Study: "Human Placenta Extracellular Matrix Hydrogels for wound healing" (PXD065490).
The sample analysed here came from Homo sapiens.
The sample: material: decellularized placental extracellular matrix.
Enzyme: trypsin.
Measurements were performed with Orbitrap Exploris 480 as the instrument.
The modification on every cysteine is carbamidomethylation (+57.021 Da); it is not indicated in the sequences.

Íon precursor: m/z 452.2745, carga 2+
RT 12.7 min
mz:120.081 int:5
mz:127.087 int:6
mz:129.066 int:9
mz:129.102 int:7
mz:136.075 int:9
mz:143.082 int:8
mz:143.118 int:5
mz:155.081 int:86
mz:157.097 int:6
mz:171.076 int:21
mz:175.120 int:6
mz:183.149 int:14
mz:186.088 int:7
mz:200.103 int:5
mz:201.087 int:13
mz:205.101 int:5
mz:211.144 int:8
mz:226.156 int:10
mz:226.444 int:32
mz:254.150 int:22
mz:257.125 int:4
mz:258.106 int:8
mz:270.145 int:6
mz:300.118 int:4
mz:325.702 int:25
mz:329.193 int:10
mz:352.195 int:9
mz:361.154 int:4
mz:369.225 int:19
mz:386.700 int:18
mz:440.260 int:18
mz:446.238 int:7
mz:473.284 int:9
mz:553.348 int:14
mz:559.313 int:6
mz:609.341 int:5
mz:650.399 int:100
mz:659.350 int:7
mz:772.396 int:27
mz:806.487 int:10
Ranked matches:
#1 PGVPLAPPR - almost certain
Modified residues: none
Formula: C42H70N12O10
Theoretical neutral mass: 902.5338 Da
Precursor error: +0.7 ppm
Cleavages seen: 7 of 8
Organism: Homo sapiens
Precursor neutral mass: 902.534 Da
Cleavage: one end was not made by the enzyme
Residues the ladder does not order: none
Peak identities:
mz:120.081 int:5 ?
mz:127.087 int:6 a_2
mz:129.066 int:9 ?
mz:129.102 int:7 internal GV-CO
mz:136.075 int:9 ?
mz:143.082 int:8 ?
mz:143.118 int:5 ?
mz:155.081 int:86 b_2
mz:157.097 int:6 internal GV
mz:171.076 int:21 ?
mz:175.120 int:6 y_1
mz:183.149 int:14 internal PL-CO
mz:186.088 int:7 ?
mz:200.103 int:5 ?
mz:201.087 int:13 ?
mz:205.101 int:5 ?
mz:211.144 int:8 internal PL
mz:226.156 int:10 a_3
mz:226.444 int:32 ?
mz:254.150 int:22 b_3
mz:257.125 int:4 ?
mz:258.106 int:8 ?
mz:270.145 int:6 ?
mz:300.118 int:4 ?
mz:325.702 int:25 y_6++
mz:329.193 int:10 ?
mz:352.195 int:9 y_3-NH3
mz:361.154 int:4 ?
mz:369.225 int:19 y_3
mz:386.700 int:18 ?
mz:440.260 int:18 y_4
mz:446.238 int:7 ?
mz:473.284 int:9 ?
mz:553.348 int:14 y_5
mz:559.313 int:6 ?
mz:609.341 int:5 ?
mz:650.399 int:100 y_6
mz:659.350 int:7 ?
mz:772.396 int:27 ?
mz:806.487 int:10 y_8